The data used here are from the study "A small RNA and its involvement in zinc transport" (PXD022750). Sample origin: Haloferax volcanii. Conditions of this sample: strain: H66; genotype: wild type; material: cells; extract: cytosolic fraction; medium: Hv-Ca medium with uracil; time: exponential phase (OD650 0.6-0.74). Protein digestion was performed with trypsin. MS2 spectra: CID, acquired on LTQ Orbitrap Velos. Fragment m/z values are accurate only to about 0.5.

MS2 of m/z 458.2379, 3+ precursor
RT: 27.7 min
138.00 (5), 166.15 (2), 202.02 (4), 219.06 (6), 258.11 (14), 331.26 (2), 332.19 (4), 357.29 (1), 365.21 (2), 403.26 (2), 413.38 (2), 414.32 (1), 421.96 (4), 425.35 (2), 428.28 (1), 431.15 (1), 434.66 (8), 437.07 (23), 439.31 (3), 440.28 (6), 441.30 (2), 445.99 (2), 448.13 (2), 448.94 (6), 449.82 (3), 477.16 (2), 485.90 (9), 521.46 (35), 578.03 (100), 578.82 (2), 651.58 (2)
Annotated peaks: {"365.21": "y6++", "421.96": "y7++ +L", "485.90": "y8++ +Q", "521.46": "y9++ +A", "578.03": "y10++ +L", "651.58": "y11++ +M(+15.99)", "434.66": "y11+++", "219.06": "b2 +AM(+15.99)", "332.19": "b3 +L"}
Plausible peptides:
#1 AM(+15.99)LAQLPADDRR	99%
Formula: C56H97N19O19S | Theoretical neutral mass: 1371.6929 Da | Precursor mass error: -0.7 ppm | Intensity explained: 66% | Taxon: Haloferax volcanii | Measured neutral mass: 1371.692 Da